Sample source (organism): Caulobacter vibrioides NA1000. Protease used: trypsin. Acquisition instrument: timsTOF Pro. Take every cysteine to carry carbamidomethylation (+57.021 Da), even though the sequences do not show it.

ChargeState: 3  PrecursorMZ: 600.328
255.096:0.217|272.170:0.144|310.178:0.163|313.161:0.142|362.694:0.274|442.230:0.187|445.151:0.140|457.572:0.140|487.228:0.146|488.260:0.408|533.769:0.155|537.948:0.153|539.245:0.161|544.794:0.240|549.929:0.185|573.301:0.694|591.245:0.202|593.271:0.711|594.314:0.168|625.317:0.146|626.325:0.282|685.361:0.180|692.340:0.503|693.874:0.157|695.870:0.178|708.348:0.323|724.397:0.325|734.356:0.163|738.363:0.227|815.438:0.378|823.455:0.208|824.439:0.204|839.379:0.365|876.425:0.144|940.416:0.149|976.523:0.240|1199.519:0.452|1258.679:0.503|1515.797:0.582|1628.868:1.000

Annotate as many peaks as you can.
[(488.260, "y5"), (625.317, "y6"), (313.161, "y6^2"), (724.397, "y7"), (362.694, "y7^2"), (823.455, "y8"), (544.794, "y10^2"), (573.301, "y11^2"), (1258.679, "y12"), (693.874, "y13^2"), (1515.797, "y14"), (1628.868, "y15"), (976.523, "b9"), (685.361, "y13-17^2")]

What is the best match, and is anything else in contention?
AVLEQLGHQVVHAANGR
Estimated confidence: 0.99
Not ruled out: none